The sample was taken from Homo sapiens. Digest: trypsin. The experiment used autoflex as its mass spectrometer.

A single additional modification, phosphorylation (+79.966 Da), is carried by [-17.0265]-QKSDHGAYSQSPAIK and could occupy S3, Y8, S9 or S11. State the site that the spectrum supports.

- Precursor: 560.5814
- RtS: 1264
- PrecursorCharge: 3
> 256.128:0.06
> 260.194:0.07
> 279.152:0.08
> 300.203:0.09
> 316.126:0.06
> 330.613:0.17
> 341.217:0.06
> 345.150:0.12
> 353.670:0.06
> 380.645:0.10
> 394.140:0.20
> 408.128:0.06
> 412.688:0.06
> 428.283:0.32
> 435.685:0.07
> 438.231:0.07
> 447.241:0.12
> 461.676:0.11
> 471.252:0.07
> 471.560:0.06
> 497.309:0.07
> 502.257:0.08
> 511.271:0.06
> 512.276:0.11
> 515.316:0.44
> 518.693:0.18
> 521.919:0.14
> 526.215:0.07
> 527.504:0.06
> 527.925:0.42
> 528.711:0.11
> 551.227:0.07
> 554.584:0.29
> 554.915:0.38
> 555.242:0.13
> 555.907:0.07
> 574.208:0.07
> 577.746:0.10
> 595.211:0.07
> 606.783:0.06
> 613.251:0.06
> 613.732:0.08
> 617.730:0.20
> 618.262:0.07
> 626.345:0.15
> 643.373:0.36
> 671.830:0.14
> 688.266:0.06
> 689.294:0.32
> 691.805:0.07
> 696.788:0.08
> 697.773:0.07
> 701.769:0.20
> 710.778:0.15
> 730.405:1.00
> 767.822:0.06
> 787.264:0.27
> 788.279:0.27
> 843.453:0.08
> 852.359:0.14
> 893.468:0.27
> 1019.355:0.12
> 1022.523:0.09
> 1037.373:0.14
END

Assigned site S3: [-17.0265]-QKS[+79.9663]DHGAYSQSPAIK. b_7^2 at 394.140, b_7 at 787.264 and y_8 at 893.468: consistent with S3, not with Y8. With the modification on S3 there is a fit to y_7 at 730.405, b_7 at 787.264 and y_8 at 893.468; with it on S9 there is not. There is a fit between y_5 at 515.316, y_6 at 643.373 and y_7 at 730.405 and S3, and none between y_5 at 515.316, y_6 at 643.373 and y_7 at 730.405 and S11.

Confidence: very high, 99%
Marked peaks:
256.128 int(SPA)
260.194 y_2
345.150 b_7-H3PO4^2
394.140 b_7^2
428.283 y_4
438.231 y_8-H2O^2
447.241 y_8^2
497.309 y_5-H2O
502.257 y_10-H2O^2
511.271 y_10^2
515.316 y_5
527.925 prec-H3PO4^3
554.584 prec-H2O^3
554.915 prec-NH3^3
574.208 b_10-H2O^2
577.746 b_11-H3PO4^2
617.730 b_11-H2O^2
618.262 b_6-H3PO4
626.345 y_6-NH3
643.373 y_6
671.830 y_13-H3PO4^2
689.294 b_7-H3PO4
701.769 b_13-H2O^2
710.778 b_13^2
730.405 y_7
787.264 b_7
852.359 b_8-H3PO4
893.468 y_8
1019.355 b_9-H2O
1037.373 b_9